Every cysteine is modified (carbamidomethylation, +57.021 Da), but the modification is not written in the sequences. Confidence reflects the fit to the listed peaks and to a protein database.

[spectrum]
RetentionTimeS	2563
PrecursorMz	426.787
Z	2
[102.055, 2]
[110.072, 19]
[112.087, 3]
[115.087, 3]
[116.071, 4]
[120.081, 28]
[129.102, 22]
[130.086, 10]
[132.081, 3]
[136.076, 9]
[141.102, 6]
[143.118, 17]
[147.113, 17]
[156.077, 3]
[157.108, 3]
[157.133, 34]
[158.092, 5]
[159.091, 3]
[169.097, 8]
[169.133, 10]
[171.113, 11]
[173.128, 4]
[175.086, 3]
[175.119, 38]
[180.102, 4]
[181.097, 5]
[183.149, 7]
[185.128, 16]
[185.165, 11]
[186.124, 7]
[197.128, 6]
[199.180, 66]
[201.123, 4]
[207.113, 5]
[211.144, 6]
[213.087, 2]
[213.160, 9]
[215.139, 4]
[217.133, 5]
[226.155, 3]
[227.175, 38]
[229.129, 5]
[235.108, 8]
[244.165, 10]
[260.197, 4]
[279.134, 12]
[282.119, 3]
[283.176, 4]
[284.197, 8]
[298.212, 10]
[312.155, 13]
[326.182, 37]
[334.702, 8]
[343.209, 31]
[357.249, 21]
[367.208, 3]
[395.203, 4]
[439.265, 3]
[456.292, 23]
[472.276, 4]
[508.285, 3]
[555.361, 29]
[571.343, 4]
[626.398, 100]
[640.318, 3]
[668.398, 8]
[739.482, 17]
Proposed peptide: ILAVIPAR (very strong)
Modified residues: none
Molecular formula: C40H73N11O9
Calculated monoisotopic mass: 851.5593 Da
Explained intensity: 65%
Bonds covered: 6 of 7
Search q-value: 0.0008
Protein: 3-deoxy-manno-octulosonate cytidylyltransferase (kdsB, Q31KU9)
Position in protein: 4-11
Ions assigned:
y1	175.119
y3	343.209
y4	456.292
y5	555.361
y6	626.398
y7	739.482
b2	227.175
b3	298.212
y1-H2O	157.108
y1-NH3	158.092
y2-NH3	229.129
y3-NH3	326.182
y4-NH3	439.265
a2	199.180
int. PA-CO	141.102
int. AV-CO	143.118
int. LA-CO	157.133
int. PA	169.097
int. AV	171.113
int. IP-CO	183.149
int. LA	185.128
int. VI-CO	185.165
int. IP	211.144
int. VI	213.160
int. LAV	284.197
R-NH3 immonium	112.087

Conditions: The sample was taken from Synechococcus elongatus PCC 7942 = FACHB-805. The study examines how thylakoid membranes and photosynthetic complexes are formed in the cyanobacterium Synechococcus elongatus PCC 7942. Thylakoid biogenesis was modulated by light: cultures were grown 14 days under growth light or high light, then the high-light culture was moved to low light for 5 days. Thylakoid membrane proteomes were compared across these stages by label-free quantification. The sample: strain: PCC 7942; material: isolated thylakoid membranes; genotype: wild type; medium: BG11; treatment: growth light (40 µmol photons m-2 s-1); time: 14 days. The digestion used trypsin. For these measurements the instrument was Q Exactive.